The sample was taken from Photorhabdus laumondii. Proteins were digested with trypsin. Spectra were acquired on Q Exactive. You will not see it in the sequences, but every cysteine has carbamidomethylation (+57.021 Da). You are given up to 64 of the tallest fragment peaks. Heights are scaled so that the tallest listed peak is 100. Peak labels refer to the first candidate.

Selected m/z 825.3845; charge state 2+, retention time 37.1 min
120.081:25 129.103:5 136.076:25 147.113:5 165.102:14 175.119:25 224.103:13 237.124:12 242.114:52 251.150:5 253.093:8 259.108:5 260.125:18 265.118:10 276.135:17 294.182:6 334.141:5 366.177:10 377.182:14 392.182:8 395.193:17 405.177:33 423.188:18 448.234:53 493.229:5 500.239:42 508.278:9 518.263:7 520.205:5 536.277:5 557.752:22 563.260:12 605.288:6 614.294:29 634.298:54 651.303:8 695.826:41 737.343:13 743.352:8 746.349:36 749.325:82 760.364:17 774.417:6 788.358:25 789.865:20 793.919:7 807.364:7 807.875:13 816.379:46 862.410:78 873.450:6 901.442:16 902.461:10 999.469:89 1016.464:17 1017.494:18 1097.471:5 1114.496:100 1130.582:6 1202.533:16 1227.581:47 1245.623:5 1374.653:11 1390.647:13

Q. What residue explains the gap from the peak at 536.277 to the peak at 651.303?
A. The residue mass of aspartate (D) is 115.027, which matches the gap of 115.026.

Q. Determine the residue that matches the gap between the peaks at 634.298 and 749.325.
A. For a gap of 115.027, the match is aspartate (D), with residue mass 115.027.

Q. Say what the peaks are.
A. y1 +R = 175.12 | y3 +CL = 448.23 | y4 +D = 563.26 | y5 +A = 634.30 | y6 +D = 749.33 | y7 +L = 862.41 | y8 +H = 999.47 | y8++ = 500.24 | y9 +D = 1114.50 | y9++ = 557.75 | y10 +L = 1227.58 | y10++ = 614.29 | y11 +Y = 1390.65 | y11++ = 695.83 | y12++ +T = 746.35 | y13++ +S = 789.87 | b3 +AST = 260.13 | b4 +Y = 423.19 | b5 +L = 536.28 | b6 +D = 651.30 | b7 +H = 788.36 | b8 +L = 901.44 | b9 +D = 1016.46 | b11 +AD = 1202.53 | y9-NH3 = 1097.47 | y10-H2O++ = 605.29 | y12-H2O++ = 737.34 | b3-H2O = 242.11 | b4-H2O = 405.18 | b5-H2O = 518.26 | a4 = 395.19 | a5 = 508.28 | a7 = 760.36 | a8 = 873.45 | precursor-H2O++ = 816.38 | internal TY-CO = 237.12 | internal HL = 251.15 | internal DH = 253.09 | internal TY = 265.12 | internal LDH = 366.18 | internal YLD = 392.18 | internal TYLD = 493.23 | Imm-Y = 136.08 | b8 iso1 = 902.46

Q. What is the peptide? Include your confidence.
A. ASTYLDHLDADCLR
Chance of being right: 0.99
Close rivals: none

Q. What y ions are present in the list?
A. y1, y3, y4, y5, y6, y7, y8, y9, y10, y11, y12 and y13.